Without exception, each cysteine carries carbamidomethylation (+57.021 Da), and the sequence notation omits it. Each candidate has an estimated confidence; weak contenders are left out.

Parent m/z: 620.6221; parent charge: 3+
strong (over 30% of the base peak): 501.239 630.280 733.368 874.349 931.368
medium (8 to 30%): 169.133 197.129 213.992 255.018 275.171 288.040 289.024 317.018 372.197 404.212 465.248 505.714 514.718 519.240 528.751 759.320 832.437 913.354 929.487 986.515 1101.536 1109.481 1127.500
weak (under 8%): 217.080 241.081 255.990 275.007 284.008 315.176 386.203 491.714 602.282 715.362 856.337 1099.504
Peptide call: RSAGEEEDGPVLTDEQK
Match confidence: 99%
Mods: none | Elemental formula: C75H122N22O33 | Monoisotopic mass: 1858.8545 Da | Mass error: -5.4 ppm | Bond coverage: 12 of 16 | Protein's organism: Homo sapiens | Measured neutral mass: 1858.844 Da | Order not shown by the fragments: R1-A3, L12-T13, Q16-K17
Peak labels:
internal PV-CO	169.133
internal PV	197.129
internal TD	217.080
y_2	275.171
b_3	315.176
b_4	372.197
y_3-H2O	386.203
y_3	404.212
y_8(2+)	465.248
b_5	501.239
b_10-H2O(2+)	505.714
b_10(2+)	514.718
y_4	519.240
a_6	602.282
b_6	630.280
y_6-H2O	715.362
y_6	733.368
b_7	759.320
y_7	832.437
b_8-H2O	856.337
b_8	874.349
b_9-H2O	913.354
y_8	929.487
b_9	931.368
y_9	986.515
y_10	1101.536
b_11-H2O	1109.481
b_11	1127.500

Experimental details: Organism of origin: Homo sapiens. The fragments were produced by HCD.